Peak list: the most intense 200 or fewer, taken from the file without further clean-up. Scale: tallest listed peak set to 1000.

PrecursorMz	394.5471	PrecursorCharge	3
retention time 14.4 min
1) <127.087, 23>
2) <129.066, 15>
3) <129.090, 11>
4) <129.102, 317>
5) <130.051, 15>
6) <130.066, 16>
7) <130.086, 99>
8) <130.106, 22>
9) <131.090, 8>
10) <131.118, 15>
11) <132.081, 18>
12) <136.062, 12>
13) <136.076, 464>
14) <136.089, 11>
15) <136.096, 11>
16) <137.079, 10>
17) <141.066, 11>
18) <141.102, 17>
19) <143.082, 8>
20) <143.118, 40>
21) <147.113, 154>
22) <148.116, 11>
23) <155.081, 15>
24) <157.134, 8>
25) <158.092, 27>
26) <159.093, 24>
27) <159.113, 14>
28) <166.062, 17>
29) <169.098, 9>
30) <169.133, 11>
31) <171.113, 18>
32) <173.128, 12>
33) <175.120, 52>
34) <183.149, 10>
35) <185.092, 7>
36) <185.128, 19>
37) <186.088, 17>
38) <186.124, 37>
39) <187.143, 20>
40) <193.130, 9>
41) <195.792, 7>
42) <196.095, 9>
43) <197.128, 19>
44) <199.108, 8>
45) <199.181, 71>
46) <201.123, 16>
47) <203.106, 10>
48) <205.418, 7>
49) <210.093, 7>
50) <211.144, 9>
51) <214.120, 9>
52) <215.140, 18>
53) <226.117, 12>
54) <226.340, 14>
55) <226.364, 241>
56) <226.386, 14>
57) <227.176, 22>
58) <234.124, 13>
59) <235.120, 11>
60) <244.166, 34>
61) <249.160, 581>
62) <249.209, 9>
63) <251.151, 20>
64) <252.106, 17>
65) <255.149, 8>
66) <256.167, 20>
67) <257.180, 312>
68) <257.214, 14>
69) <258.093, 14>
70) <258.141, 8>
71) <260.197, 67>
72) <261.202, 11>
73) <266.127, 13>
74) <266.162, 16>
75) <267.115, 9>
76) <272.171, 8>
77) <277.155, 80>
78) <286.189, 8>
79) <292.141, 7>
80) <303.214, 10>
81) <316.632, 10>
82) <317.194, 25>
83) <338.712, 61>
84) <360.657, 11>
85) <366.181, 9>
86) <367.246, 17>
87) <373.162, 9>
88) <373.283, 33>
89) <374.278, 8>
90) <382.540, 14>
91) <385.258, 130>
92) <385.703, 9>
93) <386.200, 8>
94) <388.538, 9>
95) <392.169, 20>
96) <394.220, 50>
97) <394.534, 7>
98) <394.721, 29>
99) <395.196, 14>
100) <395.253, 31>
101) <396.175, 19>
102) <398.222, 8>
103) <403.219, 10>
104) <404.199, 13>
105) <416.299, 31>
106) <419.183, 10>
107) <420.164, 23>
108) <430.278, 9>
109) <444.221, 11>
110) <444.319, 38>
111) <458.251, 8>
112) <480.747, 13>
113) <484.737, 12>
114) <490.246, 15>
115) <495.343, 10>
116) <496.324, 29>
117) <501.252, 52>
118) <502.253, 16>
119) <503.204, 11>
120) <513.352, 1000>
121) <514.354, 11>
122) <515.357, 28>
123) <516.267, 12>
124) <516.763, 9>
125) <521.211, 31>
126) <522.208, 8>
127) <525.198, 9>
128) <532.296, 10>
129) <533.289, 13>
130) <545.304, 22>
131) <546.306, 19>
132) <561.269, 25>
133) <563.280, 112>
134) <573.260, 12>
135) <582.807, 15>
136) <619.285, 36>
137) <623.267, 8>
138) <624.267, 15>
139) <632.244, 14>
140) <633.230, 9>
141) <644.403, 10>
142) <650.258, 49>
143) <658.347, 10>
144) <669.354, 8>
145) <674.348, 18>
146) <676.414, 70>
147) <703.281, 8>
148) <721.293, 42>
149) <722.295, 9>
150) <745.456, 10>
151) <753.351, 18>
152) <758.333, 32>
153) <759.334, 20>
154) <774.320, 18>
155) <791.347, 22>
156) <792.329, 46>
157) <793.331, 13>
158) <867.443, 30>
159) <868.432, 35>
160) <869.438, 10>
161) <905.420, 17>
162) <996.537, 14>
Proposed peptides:
1. QGNHTEAALLK, 90%
Modifications: none
Theoretical neutral mass: 1180.6200 Da
Error: -0.5 ppm
Bond coverage: 8 of 10
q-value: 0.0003
Species: Homo sapiens
Identified fragments: 147.113 y1 | 260.197 y2 | 373.283 y3 | 187.143 y3(2+) | 444.319 y4 | 515.357 y5 | 644.403 y6 | 745.456 y7 | 996.537 y9 | 186.088 b2 | 129.102 y1-H2O | 130.086 y1-NH3 | 419.183 b4-H2O | 420.164 b4-NH3 | 210.093 b4-H2O(2+) | 521.211 b5-NH3 | 650.258 b6-NH3 | 721.293 b7-NH3 | 360.657 b7-H2O(2+) | 791.347 b8-H2O | 792.329 b8-NH3 | 396.175 b8-H2O(2+) | 905.420 b9-NH3 | 158.092 a2 | 388.538 precursor-H2O(3+) | 131.090 y1-NH3 iso1 | 148.116 y1 iso1 | 261.202 y2 iso1 | 722.295 b7-NH3 iso1 | 793.331 b8-NH3 iso1

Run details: The biological material was derived from Homo sapiens. Recorded for this sample: strain: MCF7; material: cells; extract: pan-14-3-3 immunoprecipitation. Protease: trypsin. Spectra were recorded on Orbitrap Exploris 480 using HCD fragmentation.